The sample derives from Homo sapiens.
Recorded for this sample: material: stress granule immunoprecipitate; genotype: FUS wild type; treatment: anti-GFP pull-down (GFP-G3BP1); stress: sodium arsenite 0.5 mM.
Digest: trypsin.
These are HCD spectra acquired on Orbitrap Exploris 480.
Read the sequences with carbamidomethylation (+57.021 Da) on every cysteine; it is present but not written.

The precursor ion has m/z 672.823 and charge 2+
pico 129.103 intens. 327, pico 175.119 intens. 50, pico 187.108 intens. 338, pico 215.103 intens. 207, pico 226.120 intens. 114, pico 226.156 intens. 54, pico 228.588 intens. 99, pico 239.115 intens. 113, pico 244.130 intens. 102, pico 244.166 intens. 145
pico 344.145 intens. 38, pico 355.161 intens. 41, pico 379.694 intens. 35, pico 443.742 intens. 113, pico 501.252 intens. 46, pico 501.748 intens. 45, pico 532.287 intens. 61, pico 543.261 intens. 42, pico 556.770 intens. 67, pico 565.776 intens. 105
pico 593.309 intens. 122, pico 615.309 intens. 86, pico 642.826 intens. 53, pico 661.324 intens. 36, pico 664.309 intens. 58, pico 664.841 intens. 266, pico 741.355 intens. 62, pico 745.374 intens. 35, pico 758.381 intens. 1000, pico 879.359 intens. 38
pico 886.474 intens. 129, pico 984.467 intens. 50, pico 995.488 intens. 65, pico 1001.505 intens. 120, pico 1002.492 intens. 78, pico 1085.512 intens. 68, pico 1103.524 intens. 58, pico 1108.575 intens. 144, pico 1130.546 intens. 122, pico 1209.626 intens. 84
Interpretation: DVEDKPEQQTR [secure]
Mods: none | Molecular formula: C54H89N17O23 | Monoisotopic mass: 1343.6317 Da | Intensity explained: 61% | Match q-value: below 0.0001 | Species: Homo sapiens
Fragment annotation: y(1) (175.119), a(2) (187.108), b(2) (215.103), int(KP) (226.156), int(DK) (244.130), b(3) (344.145), int(PEQ) (355.161), y(6)^2 (379.694), y(7)^2 (443.742), y(8)^2 (501.252), y(4) (532.287), y(9)-18^2 (556.770), y(9)^2 (565.776), y(10)^2 (615.309), y(5) (661.324), p-17^2 (664.309), y(6)-17 (741.355), y(6) (758.381), y(7) (886.474), y(8)-17 (984.467), y(8) (1001.505), y(9) (1130.546)